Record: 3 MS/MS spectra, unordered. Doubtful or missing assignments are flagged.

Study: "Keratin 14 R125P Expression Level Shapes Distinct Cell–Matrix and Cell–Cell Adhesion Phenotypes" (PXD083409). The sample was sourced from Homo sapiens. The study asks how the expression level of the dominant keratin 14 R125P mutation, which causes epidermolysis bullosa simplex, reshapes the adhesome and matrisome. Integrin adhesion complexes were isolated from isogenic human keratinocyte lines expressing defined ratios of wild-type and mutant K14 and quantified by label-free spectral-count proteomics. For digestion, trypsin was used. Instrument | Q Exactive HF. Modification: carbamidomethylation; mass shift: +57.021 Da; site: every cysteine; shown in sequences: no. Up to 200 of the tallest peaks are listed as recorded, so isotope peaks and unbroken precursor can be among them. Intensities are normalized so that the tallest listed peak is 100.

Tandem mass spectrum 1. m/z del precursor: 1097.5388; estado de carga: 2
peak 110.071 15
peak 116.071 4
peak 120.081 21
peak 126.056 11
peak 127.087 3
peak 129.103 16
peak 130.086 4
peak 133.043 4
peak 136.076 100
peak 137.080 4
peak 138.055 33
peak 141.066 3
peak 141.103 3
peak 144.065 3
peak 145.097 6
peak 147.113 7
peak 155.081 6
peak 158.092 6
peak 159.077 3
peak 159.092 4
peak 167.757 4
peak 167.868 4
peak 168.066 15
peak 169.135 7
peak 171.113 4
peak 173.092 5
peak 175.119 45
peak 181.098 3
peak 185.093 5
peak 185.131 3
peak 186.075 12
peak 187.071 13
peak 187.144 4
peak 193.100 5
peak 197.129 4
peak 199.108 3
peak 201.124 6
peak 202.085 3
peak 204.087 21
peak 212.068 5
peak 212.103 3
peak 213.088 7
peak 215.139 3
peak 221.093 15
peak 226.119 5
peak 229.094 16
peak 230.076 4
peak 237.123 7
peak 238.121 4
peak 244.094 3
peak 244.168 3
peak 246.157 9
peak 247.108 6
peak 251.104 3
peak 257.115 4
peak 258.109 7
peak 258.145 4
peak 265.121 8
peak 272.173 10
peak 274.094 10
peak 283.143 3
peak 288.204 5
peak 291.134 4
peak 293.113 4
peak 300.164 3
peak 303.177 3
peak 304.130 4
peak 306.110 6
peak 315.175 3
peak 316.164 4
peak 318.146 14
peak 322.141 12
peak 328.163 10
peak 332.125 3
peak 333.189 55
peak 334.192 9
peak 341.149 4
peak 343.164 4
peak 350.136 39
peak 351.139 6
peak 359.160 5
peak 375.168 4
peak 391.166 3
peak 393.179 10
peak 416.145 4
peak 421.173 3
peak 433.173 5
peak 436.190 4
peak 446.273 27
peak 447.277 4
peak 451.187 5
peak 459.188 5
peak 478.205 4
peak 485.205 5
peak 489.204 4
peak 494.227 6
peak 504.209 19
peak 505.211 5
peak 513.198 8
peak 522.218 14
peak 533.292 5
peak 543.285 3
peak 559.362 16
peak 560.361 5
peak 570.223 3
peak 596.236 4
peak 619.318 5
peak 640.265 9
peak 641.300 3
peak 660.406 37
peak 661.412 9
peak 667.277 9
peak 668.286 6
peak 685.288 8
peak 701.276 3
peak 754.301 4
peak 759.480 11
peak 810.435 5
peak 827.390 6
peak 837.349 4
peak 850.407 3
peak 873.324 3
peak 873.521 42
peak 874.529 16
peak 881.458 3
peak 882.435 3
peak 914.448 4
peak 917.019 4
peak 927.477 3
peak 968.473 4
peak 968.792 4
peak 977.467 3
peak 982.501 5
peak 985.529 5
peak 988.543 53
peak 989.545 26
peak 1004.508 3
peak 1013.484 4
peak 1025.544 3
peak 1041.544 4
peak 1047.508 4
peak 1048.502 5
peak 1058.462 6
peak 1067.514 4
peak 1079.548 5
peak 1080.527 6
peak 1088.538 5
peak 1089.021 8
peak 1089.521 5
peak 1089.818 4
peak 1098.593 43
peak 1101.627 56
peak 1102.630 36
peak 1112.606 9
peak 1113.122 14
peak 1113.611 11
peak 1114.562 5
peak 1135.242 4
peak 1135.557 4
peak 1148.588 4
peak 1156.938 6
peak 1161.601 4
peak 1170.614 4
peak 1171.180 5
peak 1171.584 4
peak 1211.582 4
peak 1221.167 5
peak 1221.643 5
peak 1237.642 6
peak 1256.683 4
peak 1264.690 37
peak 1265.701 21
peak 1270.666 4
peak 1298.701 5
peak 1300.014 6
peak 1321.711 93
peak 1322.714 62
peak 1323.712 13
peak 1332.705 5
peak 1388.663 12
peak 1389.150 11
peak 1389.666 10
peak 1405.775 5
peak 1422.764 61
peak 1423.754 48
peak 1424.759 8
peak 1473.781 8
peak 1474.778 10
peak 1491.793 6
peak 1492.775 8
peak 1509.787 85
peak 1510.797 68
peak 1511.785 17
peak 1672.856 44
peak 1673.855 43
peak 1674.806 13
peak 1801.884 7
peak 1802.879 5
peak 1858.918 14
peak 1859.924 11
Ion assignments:
136.076 imm Y
137.080 imm Y M+1
141.066 internal TG-H2O
145.097 a2
155.081 b2-H2O
158.092 y1-NH3
159.077 internal TG
173.092 b2
175.119 y1
187.071 internal GE
187.144 internal TL-CO
197.129 internal TL-H2O
201.124 internal VT
215.139 internal TL
221.093 internal YG
230.076 internal DN
237.123 internal TY-CO
246.157 y2
247.108 internal TY-H2O
251.104 internal YS
265.121 internal TY
293.113 internal EY
304.130 internal TYG-H2O
315.175 y3-H2O
316.164 y3-NH3
318.146 b3-H2O
322.141 internal TYG
332.125 internal YGE-H2O
333.189 y3
334.192 y3 M+1
343.164 internal IDN
350.136 internal YGE
351.139 internal YGE M+1
375.168 b4-H2O
393.179 b4
446.273 y4
447.277 y4 M+1
494.227 a5
504.209 b5-H2O
505.211 b5-H2O M+1
513.198 internal YGEY
522.218 b5
559.362 y5
560.361 y5 M+1
660.406 y6
661.412 y6 M+1
667.277 b6-H2O
668.286 b6-H2O M+1
685.288 b6
754.301 b7-H2O
759.480 y7
873.521 y8
874.529 y8 M+1
988.543 y9
989.545 y9 M+1
1088.538 p-H2O++
1089.021 p-NH3++
1089.521 p-NH3++ M+1
1101.627 y10
1102.630 y10 M+1
1264.690 y11
1265.701 y11 M+1
1321.711 y12
1322.714 y12 M+1
1323.712 y12 M+2
1422.764 y13
1491.793 y14-H2O
1492.775 y14-NH3
1509.787 y14
1510.797 y14 M+1
1672.856 y15
1673.855 y15 M+1
1801.884 y16
1802.879 y16 M+1
1858.918 y17
1859.924 y17 M+1
Top candidate: ATYGEYSTGYIDNVTLISAR
Chance of being right: 99%
Species: Homo sapiens; Neutral mass: 2193.063 Da

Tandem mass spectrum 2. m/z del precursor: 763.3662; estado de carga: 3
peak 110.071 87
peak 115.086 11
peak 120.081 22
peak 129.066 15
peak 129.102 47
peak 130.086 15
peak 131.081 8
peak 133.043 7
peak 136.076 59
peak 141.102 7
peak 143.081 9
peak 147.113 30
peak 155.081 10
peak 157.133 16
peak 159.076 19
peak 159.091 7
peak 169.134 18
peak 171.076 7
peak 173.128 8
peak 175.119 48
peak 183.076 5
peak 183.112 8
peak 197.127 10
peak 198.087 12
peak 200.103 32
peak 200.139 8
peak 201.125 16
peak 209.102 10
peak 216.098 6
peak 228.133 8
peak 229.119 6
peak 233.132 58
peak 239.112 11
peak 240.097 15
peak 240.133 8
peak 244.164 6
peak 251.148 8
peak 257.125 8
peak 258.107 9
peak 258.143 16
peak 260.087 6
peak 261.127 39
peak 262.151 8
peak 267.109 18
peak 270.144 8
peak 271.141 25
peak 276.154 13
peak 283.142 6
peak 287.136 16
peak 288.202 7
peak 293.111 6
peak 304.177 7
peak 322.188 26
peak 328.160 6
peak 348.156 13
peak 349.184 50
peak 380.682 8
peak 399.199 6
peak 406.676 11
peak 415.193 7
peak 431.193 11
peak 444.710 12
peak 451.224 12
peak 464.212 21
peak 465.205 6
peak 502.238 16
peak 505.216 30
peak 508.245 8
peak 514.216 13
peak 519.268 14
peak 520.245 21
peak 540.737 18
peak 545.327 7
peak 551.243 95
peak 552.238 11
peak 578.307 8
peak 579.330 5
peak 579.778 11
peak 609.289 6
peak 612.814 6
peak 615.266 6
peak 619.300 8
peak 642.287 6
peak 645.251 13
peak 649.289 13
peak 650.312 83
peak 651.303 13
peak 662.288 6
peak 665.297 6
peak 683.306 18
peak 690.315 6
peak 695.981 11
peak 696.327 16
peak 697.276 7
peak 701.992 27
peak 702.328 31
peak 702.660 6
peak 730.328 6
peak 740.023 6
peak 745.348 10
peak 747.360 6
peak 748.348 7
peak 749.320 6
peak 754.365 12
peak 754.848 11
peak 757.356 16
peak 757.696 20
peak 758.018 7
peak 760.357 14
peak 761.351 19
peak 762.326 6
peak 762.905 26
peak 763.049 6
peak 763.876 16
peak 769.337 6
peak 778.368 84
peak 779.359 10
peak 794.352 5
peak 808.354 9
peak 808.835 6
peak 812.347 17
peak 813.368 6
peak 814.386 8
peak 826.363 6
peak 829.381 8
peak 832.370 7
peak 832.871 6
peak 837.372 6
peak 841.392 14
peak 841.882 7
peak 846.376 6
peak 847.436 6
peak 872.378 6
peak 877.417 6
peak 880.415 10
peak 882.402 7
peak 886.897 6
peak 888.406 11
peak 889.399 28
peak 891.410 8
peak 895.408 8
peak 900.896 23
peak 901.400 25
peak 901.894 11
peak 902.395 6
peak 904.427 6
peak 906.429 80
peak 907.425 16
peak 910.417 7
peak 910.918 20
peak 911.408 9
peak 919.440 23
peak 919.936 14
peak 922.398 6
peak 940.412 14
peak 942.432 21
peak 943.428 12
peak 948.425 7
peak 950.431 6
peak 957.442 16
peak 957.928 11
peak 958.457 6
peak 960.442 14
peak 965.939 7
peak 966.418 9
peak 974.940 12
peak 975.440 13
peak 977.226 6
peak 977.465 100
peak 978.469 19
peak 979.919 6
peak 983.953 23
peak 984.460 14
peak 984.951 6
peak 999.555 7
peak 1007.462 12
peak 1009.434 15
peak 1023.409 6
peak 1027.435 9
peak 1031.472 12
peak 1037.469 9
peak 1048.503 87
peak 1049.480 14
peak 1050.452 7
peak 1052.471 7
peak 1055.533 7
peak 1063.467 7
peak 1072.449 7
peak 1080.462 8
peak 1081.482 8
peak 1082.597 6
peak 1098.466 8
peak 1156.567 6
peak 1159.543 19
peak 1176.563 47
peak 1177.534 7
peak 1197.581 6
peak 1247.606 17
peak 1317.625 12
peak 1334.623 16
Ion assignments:
110.071 imm H
129.102 y1-H2O
130.086 y1-NH3
147.113 y1
157.133 a2
258.143 y2-H2O
276.154 y2
304.177 b3-H2O
322.188 b3
451.224 b4
508.245 b5
520.245 b12++
545.327 y5
645.251 b14++
701.992 y22+++
702.328 y22+++ M+1
702.660 y22+++ M+2
757.356 p-H2O+++
757.696 p-H2O+++ M+1
760.357 y16-H2O++
808.354 b18++
832.370 y18-H2O++
832.871 y18-H2O++ M+1
841.392 y18++
872.378 b19++
877.417 b10-H2O
882.402 y19-NH3++
900.896 b20++
901.400 b20++ M+1
901.894 b20++ M+2
902.395 b20++ M+3
910.417 y20-H2O++
910.918 y20-NH3++
919.440 y20++
919.936 y20++ M+1
948.425 b21-H2O++
957.442 b21++
974.940 y21-H2O++
975.440 y21-H2O++ M+1
983.953 y21++
984.460 y21++ M+1
1052.471 y22++
Top candidate: ALHEGVGSGSGSPDGAVVQGLVEK with a calcium ion in place of two protons (+37.947 Da); the site is not settled
Chance of being right: 40%
Neutral mass: 2287.077 Da

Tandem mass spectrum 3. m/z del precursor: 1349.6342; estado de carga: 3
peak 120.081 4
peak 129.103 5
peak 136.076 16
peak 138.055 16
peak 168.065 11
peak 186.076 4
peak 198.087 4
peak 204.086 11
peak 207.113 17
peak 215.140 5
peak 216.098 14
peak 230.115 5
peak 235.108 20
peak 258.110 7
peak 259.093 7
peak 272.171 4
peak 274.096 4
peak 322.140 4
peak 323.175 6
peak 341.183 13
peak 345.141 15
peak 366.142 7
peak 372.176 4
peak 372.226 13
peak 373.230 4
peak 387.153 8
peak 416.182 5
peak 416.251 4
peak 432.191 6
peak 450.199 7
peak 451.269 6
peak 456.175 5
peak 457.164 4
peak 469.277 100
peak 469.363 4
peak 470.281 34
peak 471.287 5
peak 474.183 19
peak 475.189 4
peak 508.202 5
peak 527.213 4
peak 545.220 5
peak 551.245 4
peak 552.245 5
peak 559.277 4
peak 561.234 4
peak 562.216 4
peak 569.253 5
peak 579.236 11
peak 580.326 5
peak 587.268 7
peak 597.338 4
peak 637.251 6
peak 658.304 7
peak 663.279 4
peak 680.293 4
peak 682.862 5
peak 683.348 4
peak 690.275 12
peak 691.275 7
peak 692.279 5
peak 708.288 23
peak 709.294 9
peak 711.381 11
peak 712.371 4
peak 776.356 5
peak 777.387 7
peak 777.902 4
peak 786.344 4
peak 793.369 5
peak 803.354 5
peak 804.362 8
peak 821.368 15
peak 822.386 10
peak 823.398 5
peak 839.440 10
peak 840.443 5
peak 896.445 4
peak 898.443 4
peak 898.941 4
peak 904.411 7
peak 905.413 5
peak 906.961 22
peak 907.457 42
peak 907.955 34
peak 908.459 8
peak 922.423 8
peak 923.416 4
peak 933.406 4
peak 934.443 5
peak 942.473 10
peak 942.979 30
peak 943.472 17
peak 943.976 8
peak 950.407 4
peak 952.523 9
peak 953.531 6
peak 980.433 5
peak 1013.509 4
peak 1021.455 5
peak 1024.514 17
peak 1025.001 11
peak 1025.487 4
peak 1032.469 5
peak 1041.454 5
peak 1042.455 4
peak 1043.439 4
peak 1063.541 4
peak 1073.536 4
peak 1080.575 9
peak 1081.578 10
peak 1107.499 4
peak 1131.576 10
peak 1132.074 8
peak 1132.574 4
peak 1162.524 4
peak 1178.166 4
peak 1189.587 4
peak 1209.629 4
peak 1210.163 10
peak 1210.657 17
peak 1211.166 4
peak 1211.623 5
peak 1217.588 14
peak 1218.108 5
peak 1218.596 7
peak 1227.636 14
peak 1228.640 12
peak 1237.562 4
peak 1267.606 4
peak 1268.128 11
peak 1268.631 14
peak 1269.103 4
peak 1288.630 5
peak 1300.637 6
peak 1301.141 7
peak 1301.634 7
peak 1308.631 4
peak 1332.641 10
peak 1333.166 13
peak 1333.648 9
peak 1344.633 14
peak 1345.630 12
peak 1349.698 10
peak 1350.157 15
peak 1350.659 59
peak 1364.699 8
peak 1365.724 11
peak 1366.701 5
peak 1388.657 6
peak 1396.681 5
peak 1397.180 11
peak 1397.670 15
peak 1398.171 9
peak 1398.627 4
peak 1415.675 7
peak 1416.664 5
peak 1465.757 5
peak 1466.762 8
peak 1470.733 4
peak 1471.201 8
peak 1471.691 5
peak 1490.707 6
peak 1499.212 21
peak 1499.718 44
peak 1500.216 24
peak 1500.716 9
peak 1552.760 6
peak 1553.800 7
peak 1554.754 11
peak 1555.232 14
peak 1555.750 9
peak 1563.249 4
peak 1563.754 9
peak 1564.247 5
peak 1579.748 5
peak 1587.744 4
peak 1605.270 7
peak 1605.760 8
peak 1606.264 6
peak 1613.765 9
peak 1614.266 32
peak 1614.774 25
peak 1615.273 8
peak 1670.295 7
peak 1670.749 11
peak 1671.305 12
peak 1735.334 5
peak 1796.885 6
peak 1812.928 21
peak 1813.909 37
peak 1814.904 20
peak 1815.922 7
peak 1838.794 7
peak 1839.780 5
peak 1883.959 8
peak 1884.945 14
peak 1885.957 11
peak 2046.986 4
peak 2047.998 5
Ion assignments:
120.081 imm F
129.103 y1-H2O
136.076 imm Y
198.087 internal SQ-H2O
207.113 a2
215.140 internal IT
216.098 internal SQ
230.115 internal TQ
235.108 b2
258.110 internal QE
259.093 internal EE
322.140 b3
323.175 internal QPP
345.141 internal SQE
372.226 y3
373.230 y3 M+1
387.153 internal QEE
432.191 b4-H2O
450.199 b4
451.269 y4-H2O
469.277 y4
470.281 y4 M+1
471.287 y4 M+2
561.234 b5-H2O
562.216 b5-NH3
579.236 b5
597.338 y5
680.293 a6
683.348 y11++
690.275 b6-H2O
691.275 b6-H2O M+1
692.279 b6-H2O M+2
708.288 b6
709.294 b6 M+1
711.381 y6
777.387 y13++
803.354 b7-H2O
804.362 b7-NH3
821.368 b7
839.440 y7
840.443 y7 M+1
898.443 y15-H2O++
898.941 y15-H2O++ M+1
904.411 b8-H2O
905.413 b8-H2O M+1
907.457 y15++
907.955 y15++ M+1
908.459 y15++ M+2
922.423 b8
934.443 y16-NH3++
942.979 y16++
943.472 y16++ M+1
943.976 y16++ M+2
952.523 y8
953.531 y8 M+1
1024.514 y17++
1032.469 b9-H2O
1081.578 y9
1107.499 b10
1131.576 y19++
1132.074 y19++ M+1
1132.574 y19++ M+2
1211.623 y10-NH3
1217.588 y21++
1237.562 b11-NH3
1268.128 y22++
1268.631 y22++ M+1
1332.641 y23++
1365.724 y11
1388.657 y24-NH3++
1397.180 y24++
1397.670 y24++ M+1
1398.171 y24++ M+2
1466.762 y12
1490.707 y26-NH3++
1499.212 y26++
1499.718 y26++ M+1
1500.216 y26++ M+2
1500.716 y26++ M+3
1553.800 y13
1554.754 y27-NH3++
1563.249 y27++
1563.754 y27++ M+1
1564.247 y27++ M+2
1605.270 y28-NH3++
1605.760 y28-NH3++ M+1
1606.264 y28-NH3++ M+2
1613.765 y28++
1614.266 y28++ M+1
1614.774 y28++ M+2
1615.273 y28++ M+3
1670.295 y29++
1670.749 b15
1796.885 y15-NH3
1813.909 y15
1814.904 y15 M+1
1815.922 y15 M+2
1884.945 y16
1885.957 y16 M+1
Top candidate: AYSQEEITQGFEETGDTLYAPYSTHFQ[+0.9840]LQNQPPQK
Chance of being right: 80%
Neutral mass: 4045.881 Da